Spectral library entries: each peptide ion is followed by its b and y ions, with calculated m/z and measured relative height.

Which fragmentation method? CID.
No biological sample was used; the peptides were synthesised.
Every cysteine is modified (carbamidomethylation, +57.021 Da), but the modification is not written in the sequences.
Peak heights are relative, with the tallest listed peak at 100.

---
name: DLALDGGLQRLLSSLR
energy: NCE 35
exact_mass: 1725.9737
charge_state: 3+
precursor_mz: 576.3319
mz: [229.118, 300.155, 375.235, 413.239, 422.772, 462.267, 486.801, 520.280, 528.266, 543.343, 600.365, 633.364, 657.878, 676.880, 688.435, 714.420, 749.939]
intensity: [12, 13, 2, 6, 3, 13, 2, 8, 3, 2, 20, 14, 31, 3, 2, 35, 100]
ion: ["b2", "b3", "y3", "b4", "y7^2", "y4", "y8^2", "b10^2", "b5", "y9^2", "y11^2", "b12^2", "y12^2", "b13^2", "y6", "y13^2", "y14^2"]

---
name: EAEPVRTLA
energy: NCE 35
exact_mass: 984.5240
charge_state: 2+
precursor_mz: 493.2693
mz: [201.087, 203.139, 304.187, 328.708, 330.130, 392.203, 393.229, 427.182, 428.748, 448.745, 460.288, 526.251, 559.356, 656.409, 682.352, 783.400, 785.452]
intensity: [7, 4, 4, 91, 34, 3, 12, 3, 1, 79, 40, 3, 3, 100, 3, 3, 12]
ion: ["b2", "y2", "y3", "y6^2", "b3", "b7^2", "y7^2", "b4", "y8^2", "b8^2", "y4", "b5", "y5", "y6", "b6", "b7", "y7"]

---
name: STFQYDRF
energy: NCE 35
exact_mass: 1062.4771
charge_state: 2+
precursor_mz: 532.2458
mz: [166.086, 189.087, 322.187, 336.155, 437.214, 438.206, 449.706, 464.214, 488.730, 600.278, 627.277, 728.336, 742.304, 875.405, 898.405]
intensity: [4, 9, 7, 3, 22, 100, 10, 13, 8, 49, 8, 34, 3, 32, 13]
ion: ["y1", "b2", "y2", "b3", "y3", "y6^2", "b7^2", "b4", "y7^2", "y4", "b5", "y5", "b6", "y6", "b7"]